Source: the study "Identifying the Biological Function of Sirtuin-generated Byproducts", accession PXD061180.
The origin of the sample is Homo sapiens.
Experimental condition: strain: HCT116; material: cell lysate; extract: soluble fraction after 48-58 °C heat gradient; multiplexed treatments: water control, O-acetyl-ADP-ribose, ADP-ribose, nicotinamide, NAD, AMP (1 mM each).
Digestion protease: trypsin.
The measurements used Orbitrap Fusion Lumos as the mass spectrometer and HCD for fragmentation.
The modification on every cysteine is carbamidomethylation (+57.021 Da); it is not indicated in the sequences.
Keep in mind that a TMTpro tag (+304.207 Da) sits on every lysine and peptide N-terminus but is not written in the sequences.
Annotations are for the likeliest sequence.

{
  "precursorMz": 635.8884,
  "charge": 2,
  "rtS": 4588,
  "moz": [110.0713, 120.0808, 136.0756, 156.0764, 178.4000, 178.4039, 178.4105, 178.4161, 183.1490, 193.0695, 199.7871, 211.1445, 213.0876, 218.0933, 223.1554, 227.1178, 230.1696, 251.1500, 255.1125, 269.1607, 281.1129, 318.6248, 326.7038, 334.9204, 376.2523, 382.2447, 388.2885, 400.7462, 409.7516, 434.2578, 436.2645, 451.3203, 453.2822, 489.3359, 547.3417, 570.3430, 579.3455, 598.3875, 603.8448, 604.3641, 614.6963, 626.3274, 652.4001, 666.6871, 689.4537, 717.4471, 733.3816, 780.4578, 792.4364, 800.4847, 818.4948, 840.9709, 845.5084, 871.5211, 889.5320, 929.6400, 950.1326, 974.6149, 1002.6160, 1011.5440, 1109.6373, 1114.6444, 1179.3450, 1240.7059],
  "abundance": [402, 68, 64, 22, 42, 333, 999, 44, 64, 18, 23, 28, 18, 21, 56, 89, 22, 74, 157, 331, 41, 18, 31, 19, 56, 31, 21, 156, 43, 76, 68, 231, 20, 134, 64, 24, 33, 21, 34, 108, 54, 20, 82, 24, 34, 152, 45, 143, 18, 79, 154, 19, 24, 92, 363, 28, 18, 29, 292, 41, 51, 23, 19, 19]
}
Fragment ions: y2 (269.16); y3 (382.24); y4 (453.28); b1 (434.26); b2 (547.34); b3 (604.36); b4 (717.45); b5 (818.49); b6 (889.53); b7 (1002.62); b8^2+ (570.34); y2-H2O (251.15); b5-H2O (800.48); b6-H2O (871.52); a4 (689.45); a7 (974.61); imm H (110.07)
Peptide matches:
#1 ELGITALHI - near certain, 99%
Molecular formula: C52[13C]7H100N12[15N]2O16
Mass error: +0.4 ppm
Share of listed intensity explained: 39%
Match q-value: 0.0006
Precursor neutral mass: 1269.762 Da
Cleavage: one end was not made by the enzyme
Order taken from the database: none